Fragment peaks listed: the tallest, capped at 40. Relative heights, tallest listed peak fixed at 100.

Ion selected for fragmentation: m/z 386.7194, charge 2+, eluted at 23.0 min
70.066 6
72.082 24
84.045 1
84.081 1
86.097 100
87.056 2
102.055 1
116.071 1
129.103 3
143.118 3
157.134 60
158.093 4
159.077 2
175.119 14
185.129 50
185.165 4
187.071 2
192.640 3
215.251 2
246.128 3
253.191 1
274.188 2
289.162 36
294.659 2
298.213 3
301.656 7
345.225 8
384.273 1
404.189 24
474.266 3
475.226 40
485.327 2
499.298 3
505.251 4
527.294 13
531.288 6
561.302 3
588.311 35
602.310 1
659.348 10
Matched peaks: immonium L/I = 86.097 | a2 = 157.134 | b2 = 185.129 | y5 = 475.226 | y3 = 289.162 | y6 = 588.311 | y4 = 404.189 | y1 = 175.119 | y7 = 659.348 | y1-NH3 = 158.093 | b3 = 298.213 | int(AD-CO) = 159.077 | y6 2+ = 294.659 | int(AD) = 187.071
Potential peptides:
1) LALADGGR, firm, 99%
Modifications: none | Molecular formula: C32H57N11O11 | Calculated mass: 771.4239 Da | Precursor error: +0.4 ppm | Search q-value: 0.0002 | Residues the ladder does not order: none
Likely co-fragmented peptide: VRGVDVGEAVR (3+), giving y2 = 274.188 | y3 = 345.225 | y4 = 474.266 | b5 = 527.294 | y5 = 531.288

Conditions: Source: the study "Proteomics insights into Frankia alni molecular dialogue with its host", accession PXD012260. The material is from Frankia alni ACN14a. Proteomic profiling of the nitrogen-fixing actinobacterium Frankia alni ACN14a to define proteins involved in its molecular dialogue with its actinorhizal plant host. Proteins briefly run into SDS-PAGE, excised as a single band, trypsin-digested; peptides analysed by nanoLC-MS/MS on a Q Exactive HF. Experimental condition: strain: ACN14a. Cleaved with trypsin.